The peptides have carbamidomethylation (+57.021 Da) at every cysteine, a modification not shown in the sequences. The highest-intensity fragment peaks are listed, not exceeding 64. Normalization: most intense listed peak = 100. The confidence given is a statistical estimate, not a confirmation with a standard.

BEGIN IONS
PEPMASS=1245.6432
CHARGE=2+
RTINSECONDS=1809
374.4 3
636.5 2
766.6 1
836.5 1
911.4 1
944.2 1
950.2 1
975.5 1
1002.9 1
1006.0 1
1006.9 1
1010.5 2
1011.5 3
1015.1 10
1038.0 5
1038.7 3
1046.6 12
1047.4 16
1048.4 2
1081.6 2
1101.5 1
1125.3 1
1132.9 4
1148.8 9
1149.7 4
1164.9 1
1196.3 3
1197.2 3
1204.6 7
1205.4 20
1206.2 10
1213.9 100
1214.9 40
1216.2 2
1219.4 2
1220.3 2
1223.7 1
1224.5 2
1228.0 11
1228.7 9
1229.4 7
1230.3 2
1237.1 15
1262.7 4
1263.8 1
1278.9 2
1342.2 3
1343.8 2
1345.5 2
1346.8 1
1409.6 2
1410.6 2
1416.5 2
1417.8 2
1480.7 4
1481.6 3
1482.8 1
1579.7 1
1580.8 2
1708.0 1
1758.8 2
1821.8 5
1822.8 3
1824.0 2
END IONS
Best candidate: LIGDAAKNQVAM(ox)NPTNTVFDAKR
Certainty: 99%
Chemical formula: C106H176N32O35S | Calculated mass: 2489.2697 Da | Mass error: +0.9 ppm | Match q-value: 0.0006 | From protein: Heat shock cognate 71 kDa protein (Hspa8, P63017) | Position in protein: 50-72 | Species: Mus musculus | Observed mass: 2489.272 Da
What each peak is: [(1046.6, "y19++"), (1228.7, "b12+"), (1148.8, "y10+"), (1821.8, "y16+"), (1480.7, "y13+"), (1262.7, "y11+"), (1132.9, "y21++"), (1149.7, "y10+ isotope"), (374.4, "y3+"), (1481.6, "y13+ isotope"), (1822.8, "y16+ isotope"), (1010.5, "b10+"), (1081.6, "b11+"), (1263.8, "y11+ isotope")]

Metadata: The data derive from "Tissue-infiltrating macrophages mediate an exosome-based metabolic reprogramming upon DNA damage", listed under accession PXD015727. Sample organism: Mus musculus. Experimental condition: run type: fraction series; material: bone marrow-derived macrophage conditioned medium; medium: serum-free medium; time: 24 hours culture; extract: SDS-PAGE gel slices, in-gel trypsin digest. Protease: trypsin. Measurements were performed with LTQ Orbitrap as the instrument. The fragment scans are low resolution (about ±0.5 m/z).